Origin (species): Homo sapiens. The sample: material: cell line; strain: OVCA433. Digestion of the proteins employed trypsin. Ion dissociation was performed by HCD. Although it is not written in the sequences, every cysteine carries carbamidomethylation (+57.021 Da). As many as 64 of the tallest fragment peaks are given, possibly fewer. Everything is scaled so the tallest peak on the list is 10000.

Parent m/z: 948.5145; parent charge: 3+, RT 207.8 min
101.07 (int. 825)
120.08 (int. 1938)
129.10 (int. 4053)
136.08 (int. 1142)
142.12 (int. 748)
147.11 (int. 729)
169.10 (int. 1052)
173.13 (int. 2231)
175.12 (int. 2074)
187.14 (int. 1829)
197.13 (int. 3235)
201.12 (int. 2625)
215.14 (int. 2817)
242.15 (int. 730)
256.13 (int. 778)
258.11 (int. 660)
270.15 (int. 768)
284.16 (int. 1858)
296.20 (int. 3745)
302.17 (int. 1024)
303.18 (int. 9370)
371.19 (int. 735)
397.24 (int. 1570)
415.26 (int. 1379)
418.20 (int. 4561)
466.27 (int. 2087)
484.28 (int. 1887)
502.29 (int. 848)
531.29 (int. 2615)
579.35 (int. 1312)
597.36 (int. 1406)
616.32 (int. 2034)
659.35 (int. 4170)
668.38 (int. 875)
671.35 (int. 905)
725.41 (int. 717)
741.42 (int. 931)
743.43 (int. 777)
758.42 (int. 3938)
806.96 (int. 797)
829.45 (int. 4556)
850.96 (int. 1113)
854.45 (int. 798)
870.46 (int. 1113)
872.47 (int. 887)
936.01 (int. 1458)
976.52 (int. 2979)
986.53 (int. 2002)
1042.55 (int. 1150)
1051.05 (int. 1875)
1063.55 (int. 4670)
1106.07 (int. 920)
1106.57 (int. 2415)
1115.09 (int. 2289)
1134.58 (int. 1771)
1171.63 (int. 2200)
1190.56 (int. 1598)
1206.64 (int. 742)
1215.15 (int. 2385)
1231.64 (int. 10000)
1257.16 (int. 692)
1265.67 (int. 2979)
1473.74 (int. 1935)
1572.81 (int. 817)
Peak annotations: 101.07 [Imm-Q] | 120.08 [Imm-F] | 169.10 [internal PA] | 173.13 [internal TV-28] | 175.12 [y(1)] | 187.14 [a(2)] | 197.13 [b(2)-18] | 201.12 [internal TV] | 215.14 [b(2)] | 242.15 [internal LQ] | 256.13 [internal PAS] | 258.11 [internal QE] | 284.16 [internal TVT-18] | 296.20 [b(3)-18] | 302.17 [internal TVT] | 303.18 [y(3)] | 371.19 [internal LQE] | 397.24 [b(4)-18] | 415.26 [b(4)] | 418.20 [y(4)] | 484.28 [b(5)-18] | 502.29 [b(5)] | 531.29 [y(5)] | 597.36 [b(6)-18] | 616.32 [y(12)^2] | 659.35 [y(6)] | 671.35 [y(13)-18^2] | 743.43 [b(7)] | 758.42 [y(7)] | 806.96 [b(15)^2] | 829.45 [y(8)] | 850.96 [y(16)^2] | 872.47 [b(8)] | 936.01 [y(18)^2] | 976.52 [y(9)] | 986.53 [y(19)^2] | 1051.05 [y(20)^2] | 1063.55 [y(10)] | 1106.07 [y(21)-18^2] | 1106.57 [y(21)-17^2] | 1115.09 [y(21)^2] | 1134.58 [y(11)] | 1171.63 [y(22)^2] | 1206.64 [y(23)-17^2] | 1215.15 [y(23)^2] | 1231.64 [y(12)] | 1257.16 [y(24)-17^2] | 1265.67 [y(24)^2] | 1473.74 [y(14)] | 1572.81 [y(15)]
Candidate: LTVTSLQETGLKVNQPASFAVQLN[+0.9840]GAR 99%
Modifications: deamidation on N24
Chemical formula: C124H207N35O41
Calculated monoisotopic mass: 2842.5189 Da
Explained intensity: 86%
Protein: Filamin-C (FLNC, Q14315)
Location: 2411-2437
Organism: Homo sapiens
Observed mass: 2842.522 Da